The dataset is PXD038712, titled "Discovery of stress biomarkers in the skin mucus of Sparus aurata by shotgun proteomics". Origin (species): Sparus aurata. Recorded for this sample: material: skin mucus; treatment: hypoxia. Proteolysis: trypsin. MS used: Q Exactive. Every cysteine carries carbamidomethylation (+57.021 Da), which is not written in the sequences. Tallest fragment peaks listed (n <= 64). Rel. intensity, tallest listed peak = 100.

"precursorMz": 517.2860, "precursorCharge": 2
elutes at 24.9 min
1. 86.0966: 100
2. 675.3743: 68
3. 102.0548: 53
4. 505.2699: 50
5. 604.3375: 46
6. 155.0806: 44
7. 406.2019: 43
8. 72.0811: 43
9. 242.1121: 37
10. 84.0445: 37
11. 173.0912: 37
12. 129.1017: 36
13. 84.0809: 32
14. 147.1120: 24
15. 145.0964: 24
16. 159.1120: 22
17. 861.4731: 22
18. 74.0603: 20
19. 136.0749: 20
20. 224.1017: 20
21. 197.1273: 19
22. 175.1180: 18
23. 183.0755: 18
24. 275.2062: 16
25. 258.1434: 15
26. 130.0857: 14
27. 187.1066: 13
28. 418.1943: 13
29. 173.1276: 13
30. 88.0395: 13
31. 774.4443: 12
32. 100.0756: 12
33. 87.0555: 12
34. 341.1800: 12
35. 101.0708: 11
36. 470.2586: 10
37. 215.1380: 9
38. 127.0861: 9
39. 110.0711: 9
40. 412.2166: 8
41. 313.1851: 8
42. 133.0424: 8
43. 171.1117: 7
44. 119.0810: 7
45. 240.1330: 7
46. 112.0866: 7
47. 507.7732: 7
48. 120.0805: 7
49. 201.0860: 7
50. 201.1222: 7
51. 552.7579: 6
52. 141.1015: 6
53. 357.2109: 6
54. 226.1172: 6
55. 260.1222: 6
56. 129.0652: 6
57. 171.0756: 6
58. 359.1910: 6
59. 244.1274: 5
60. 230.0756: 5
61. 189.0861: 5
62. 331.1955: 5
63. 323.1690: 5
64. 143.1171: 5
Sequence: ATSVAVVGSSR, probability 99%
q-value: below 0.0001 | Organism: Sparus aurata | Precursor neutral mass: 1032.557 Da
Ion assignments:
y1	175.1180
y4	406.2019
y5	505.2699
y6	604.3375
y7	675.3743
y8	774.4443
y9	861.4731
b2	173.0912
b3	260.1222
b4	359.1910
b2-H2O	155.0806
b3-H2O	242.1121
b4-H2O	341.1800
b5-H2O	412.2166
a2	145.0964
a4	331.1955
internal-VA-CO	143.1171
internal-SV-CO	159.1120
internal-TS-H2O	171.0756
internal-VA	171.1117
internal-SV	187.1066
internal-TS	189.0861
internal-VGS-H2O	226.1172
internal-SVA-H2O	240.1330
internal-VGS	244.1274
internal-SVA	258.1434
internal-SVAV	357.2109
imm V	72.0811
imm T	74.0603
imm R-NH3	112.0866